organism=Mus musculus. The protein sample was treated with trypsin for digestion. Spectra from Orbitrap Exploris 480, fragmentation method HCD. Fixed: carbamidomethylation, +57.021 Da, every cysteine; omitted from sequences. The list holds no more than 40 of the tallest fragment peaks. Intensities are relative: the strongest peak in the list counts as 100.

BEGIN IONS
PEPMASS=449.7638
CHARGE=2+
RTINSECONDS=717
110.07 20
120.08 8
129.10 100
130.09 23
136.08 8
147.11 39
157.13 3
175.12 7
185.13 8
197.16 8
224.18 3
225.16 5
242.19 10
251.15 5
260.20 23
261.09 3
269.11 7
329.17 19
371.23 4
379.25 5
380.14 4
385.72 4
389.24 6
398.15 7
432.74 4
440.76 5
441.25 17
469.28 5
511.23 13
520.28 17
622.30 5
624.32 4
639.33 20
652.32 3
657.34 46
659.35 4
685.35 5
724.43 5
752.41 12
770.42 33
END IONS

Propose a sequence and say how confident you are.
KLHMELK, 0.99

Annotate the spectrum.
147.11: y(1), 260.20: y(2), 389.24: y(3), 520.28: y(4), 657.34: y(5), 329.17: y(5)++, 770.42: y(6), 385.72: y(6)++, 242.19: b(2), 379.25: b(3), 639.33: b(5), 752.41: b(6), 129.10: y(1)-H2O, 130.09: y(1)-NH3, 371.23: y(3)-H2O, 224.18: b(2)-H2O, 225.16: b(2)-NH3, 622.30: b(5)-NH3, 440.76: precursor-H2O++, 441.25: precursor-NH3++, 251.15: internal LH, 261.09: internal ME, 269.11: internal HM, 380.14: internal HME-H2O, 398.15: internal HME, 511.23: internal LHME, 110.07: imm. H

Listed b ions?
b2, b3, b5 and b6.

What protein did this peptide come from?
Rho-associated protein kinase 2 (Rock2, P70336), residues 1065 to 1071.

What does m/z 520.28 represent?
The m/z 520.28 peak is y(4), meaning the last 4 residues (MELK), charge 1+.

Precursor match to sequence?
Computed m/z 449.7626, giving +2.7 ppm error.